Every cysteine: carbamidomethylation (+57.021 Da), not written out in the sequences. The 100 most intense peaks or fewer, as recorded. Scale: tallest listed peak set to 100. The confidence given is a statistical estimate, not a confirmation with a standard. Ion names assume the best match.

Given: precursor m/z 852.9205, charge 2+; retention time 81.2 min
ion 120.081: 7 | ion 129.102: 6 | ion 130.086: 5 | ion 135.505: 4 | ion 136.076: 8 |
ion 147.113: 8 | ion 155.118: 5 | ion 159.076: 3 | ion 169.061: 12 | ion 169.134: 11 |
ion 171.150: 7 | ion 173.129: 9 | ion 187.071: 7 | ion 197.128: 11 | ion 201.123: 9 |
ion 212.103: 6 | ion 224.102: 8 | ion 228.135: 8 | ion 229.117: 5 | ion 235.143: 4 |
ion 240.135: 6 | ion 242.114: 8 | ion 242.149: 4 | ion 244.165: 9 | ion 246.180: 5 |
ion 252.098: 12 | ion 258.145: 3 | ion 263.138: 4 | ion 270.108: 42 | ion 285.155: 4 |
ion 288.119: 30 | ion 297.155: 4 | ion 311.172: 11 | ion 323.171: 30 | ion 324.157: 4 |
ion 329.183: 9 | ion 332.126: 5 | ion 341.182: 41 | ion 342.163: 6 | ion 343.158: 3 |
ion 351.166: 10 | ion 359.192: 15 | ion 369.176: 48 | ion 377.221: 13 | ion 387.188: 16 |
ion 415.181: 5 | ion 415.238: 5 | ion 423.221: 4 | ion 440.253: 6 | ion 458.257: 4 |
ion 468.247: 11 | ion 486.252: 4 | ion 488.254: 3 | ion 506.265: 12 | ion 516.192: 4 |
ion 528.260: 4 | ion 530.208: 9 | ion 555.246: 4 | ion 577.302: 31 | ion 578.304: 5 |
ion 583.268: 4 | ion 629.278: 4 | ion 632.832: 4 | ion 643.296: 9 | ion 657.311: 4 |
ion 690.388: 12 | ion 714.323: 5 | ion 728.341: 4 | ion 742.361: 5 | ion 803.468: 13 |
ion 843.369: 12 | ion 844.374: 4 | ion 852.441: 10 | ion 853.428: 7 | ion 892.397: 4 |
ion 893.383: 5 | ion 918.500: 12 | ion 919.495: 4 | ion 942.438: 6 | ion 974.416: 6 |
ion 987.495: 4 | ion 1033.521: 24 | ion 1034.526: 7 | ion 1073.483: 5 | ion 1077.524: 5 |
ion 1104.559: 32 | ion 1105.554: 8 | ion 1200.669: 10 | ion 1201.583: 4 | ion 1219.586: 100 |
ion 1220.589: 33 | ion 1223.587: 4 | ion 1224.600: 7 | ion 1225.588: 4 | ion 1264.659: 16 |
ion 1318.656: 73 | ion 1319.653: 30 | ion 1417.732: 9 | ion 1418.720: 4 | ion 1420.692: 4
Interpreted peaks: 147.113 [y1]; 246.180 [y2]; 377.221 [y3]; 506.265 [y4]; 577.302 [y5]; 690.388 [y6]; 803.468 [y7]; 918.500 [y8]; 1033.521 [y9]; 1104.559 [y10]; 1219.586 [y11]; 1318.656 [y12]; 1417.732 [y13]; 187.071 [b2]; 288.119 [b3]; 387.188 [b4]; 486.252 [b5]; 129.102 [y1-H2O]; 130.086 [y1-NH3]; 488.254 [y4-H2O]; 1201.583 [y11-H2O]; 169.061 [b2-H2O]; 270.108 [b3-H2O]; 369.176 [b4-H2O]; 468.247 [b5-H2O]; 583.268 [b6-H2O]; 159.076 [a2]; 359.192 [a4]; 458.257 [a5]; 173.129 [TV-CO internal]; 201.123 [TV internal]; 229.117 [DL internal]; 240.135 [GTV-H2O internal]; 258.145 [GTV internal]; 332.126 [AEM internal]; 415.181 [ADDL internal]; 578.304 [y5 iso1]; 919.495 [y8 iso1]; 1034.526 [y9 iso1]; 1105.554 [y10 iso1]; 1220.589 [y11 iso1]; 1319.653 [y12 iso1]
First choice: EGTVVDADDLIAEMVK, probability 99%
Elemental formula: C72H121N17O28S; Share of listed intensity explained: 62%; Bonds covered: 14 of 15; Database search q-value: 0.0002; Species: Segatella baroniae

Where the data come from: Material from Segatella baroniae B14 was analysed. Protein cleavage by trypsin. Instrument: Q Exactive HF (fragmentation by HCD).